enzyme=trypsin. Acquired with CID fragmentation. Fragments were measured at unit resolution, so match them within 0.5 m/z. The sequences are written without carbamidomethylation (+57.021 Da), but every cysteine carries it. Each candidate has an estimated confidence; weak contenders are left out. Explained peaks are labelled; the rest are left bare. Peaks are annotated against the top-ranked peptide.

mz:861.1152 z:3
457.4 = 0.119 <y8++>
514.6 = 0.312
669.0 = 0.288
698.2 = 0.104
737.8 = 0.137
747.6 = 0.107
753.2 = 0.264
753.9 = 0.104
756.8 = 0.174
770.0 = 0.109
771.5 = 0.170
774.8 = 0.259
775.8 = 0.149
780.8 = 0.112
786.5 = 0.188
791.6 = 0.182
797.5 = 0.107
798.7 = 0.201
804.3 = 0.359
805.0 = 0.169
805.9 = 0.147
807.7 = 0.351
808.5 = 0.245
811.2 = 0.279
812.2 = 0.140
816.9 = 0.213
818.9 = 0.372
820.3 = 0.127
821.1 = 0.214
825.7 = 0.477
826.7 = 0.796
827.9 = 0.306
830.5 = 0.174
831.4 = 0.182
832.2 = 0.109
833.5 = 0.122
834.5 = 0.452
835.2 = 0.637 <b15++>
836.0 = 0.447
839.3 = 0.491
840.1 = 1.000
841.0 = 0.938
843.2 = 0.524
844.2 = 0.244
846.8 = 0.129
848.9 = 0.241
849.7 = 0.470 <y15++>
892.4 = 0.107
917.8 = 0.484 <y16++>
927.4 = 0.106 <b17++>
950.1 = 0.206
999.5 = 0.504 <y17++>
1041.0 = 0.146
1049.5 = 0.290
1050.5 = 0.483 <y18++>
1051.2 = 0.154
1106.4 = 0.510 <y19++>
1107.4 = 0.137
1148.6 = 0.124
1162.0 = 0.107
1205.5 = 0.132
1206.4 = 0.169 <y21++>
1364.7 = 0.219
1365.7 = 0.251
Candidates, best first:
- AVAQLTYHSLCPPDDLAN[Deamidated]RGLLR, probability 65%
- AVAQLTYHSLCPPDDLANRGLLR isolated at M+1, probability 20%
Neutral mass: 2580.324 Da